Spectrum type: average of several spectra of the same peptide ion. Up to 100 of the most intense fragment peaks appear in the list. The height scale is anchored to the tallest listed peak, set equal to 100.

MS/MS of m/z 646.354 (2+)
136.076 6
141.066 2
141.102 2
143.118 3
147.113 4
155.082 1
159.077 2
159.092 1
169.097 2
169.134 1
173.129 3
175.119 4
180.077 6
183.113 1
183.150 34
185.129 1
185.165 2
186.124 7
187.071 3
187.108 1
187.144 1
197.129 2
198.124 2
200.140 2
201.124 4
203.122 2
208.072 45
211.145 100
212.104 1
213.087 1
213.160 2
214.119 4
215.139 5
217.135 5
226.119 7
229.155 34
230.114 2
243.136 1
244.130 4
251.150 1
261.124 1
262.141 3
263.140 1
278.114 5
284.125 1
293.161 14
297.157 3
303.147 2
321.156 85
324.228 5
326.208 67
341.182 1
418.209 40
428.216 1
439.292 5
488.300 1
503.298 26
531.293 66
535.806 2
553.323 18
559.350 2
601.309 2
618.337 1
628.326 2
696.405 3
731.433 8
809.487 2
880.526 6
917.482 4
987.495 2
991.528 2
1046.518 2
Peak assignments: 147.113 (y1+); 159.077 (a2+); 187.071 (b2+); 244.130 (y2-H2O+); 262.141 (y2+); 284.125 (b3+); 553.323 (y10++); 559.350 (y5+); 696.405 (y6+); 809.487 (y7+); 880.526 (y8+); 917.482 (b9+)
Peptide matches:
#1 ADPQALHALLDK (0.90)
Mods: none; Elemental formula: C57H94N16O18; Bonds covered: 9 of 11; Protein: Uroporphyrinogen decarboxylase (hemE, P29680); Protein's organism: Escherichia coli; Order not fixed by the main ion series: A1-D2, A8-L9

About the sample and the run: Species of origin: Escherichia coli. Fragmented using HCD.